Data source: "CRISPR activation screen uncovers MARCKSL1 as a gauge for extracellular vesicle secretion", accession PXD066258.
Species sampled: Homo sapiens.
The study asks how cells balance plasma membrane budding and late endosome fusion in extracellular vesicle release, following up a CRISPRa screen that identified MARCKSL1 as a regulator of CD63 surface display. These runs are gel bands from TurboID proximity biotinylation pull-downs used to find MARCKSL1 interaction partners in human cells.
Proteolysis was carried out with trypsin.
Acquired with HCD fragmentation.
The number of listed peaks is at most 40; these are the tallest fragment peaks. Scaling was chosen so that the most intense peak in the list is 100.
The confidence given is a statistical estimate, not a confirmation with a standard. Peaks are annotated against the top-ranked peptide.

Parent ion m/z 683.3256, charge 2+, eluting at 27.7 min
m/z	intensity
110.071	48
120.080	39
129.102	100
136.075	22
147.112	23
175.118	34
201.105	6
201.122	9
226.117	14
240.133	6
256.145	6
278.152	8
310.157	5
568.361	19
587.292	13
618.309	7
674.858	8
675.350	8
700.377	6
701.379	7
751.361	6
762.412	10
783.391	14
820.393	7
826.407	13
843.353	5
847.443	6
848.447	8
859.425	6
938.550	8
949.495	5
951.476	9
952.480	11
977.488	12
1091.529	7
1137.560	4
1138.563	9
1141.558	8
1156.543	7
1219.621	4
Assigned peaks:
* 147.112 = y1
* 278.152 = y2
* 751.361 = y6
* 951.476 = y8
* 1137.560 = y9
* 129.102 = y1-H2O
* 201.105 = a2
Sequence: MPWSITEKDMK, 90%
Chemical formula: C60H96N14O18S2 | Monoisotopic mass: 1364.6468 Da | Explained intensity: 28% | Protein: Exosome complex exonuclease RRP44 (DIS3, Q9Y2L1) | Location: 455-465 | Protein's organism: Homo sapiens